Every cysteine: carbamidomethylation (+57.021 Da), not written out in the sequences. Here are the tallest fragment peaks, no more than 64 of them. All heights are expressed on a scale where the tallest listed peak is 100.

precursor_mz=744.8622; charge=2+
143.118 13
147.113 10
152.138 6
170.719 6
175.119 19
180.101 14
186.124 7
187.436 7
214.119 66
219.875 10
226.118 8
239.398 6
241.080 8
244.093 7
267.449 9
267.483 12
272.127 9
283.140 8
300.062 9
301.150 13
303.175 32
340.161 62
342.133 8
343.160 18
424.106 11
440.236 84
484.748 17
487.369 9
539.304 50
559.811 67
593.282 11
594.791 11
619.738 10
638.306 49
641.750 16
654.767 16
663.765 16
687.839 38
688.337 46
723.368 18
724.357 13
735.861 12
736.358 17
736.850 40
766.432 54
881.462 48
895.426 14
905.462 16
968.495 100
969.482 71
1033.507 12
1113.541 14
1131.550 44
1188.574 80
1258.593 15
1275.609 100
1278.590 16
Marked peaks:
- y1, 175.119
- a2, 186.124
- b2, 214.119
- internal DQ, 244.093
- b3-H2O, 283.140
- b3, 301.150
- y2, 303.175
- b4-H2O, 340.161
- internal DQV, 343.160
- y3, 440.236
- y8^2+, 484.748
- y4, 539.304
- y10^2+, 594.791
- y11^2+, 638.306
- y12^2+, 687.839
- y12^2+ isotope, 688.337
- prec-H2O^2+, 735.861
- prec-H2O^2+ isotope, 736.358
- y6, 766.432
- y7, 881.462
- y8, 968.495
- y9-H2O, 1113.541
- y9, 1131.550
- y10, 1188.574
- y11, 1275.609
What it could be:
  [Carbamyl]-AVSGYSDQVVHQR, secure, 99%
Modified residues: carbamylation on the N-terminus; Precursor error: -1.2 ppm; Source protein: Chromatin-remodeling ATPase INO80 (INO80, Q9ULG1); Protein positions: 979-991; Taxon: Homo sapiens; Stretches of unproven order: Q8-V9

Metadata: Sample species: Homo sapiens. Experimental condition: strain: NB4; material: cells; medium: RPMI-1640; method: label-free nanoLC-MS/MS, Q Exactive, Top10 HCD. The protease used was trypsin. Fragmented using HCD.